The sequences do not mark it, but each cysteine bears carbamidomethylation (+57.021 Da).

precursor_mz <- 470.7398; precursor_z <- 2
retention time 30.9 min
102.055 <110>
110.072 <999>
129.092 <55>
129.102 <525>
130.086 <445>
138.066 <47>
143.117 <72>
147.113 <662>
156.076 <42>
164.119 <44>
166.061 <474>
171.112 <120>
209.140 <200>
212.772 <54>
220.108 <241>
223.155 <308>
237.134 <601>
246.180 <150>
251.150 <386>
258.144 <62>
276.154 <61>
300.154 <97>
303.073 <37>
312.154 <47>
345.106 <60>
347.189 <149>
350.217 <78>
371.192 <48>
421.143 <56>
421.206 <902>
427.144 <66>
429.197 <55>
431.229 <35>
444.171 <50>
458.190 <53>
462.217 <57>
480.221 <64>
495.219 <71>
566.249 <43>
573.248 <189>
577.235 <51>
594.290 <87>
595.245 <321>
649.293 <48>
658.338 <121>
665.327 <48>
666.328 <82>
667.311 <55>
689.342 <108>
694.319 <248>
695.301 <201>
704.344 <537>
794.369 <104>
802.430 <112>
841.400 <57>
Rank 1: VHLT(+27.99)DAEK, 90%
Elemental formula: C40H65N11O15; Precursor mass error: -1.2 ppm; Share of listed intensity explained: 67%; Backbone bonds with an ion: 7 of 7; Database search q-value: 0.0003; Neutral mass: 939.465 Da
Peak assignments:
102.055,imm(E)
110.072,imm(H)
129.102,y1-H2O
130.086,y1-NH3
147.113,y1
209.140,a2
223.155,internal HL-CO
237.134,b2
251.150,internal HL
258.144,y2-H2O
276.154,y2
347.189,y3
350.217,b3
421.206,y7(2+)
429.197,internal LT(+27.99)DA
462.217,y4
495.219,internal HLT(+27.99)D
573.248,y5-H2O
594.290,b5
665.327,b6
704.344,y6
794.369,b7
841.400,y7

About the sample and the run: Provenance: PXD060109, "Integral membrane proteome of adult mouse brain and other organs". The sample was sourced from Mus musculus. The sample: genotype: wild type; material: heart; extract: integral membrane fraction (carbonate-extracted); time: adult. Enzymatic digestion was performed using trypsin.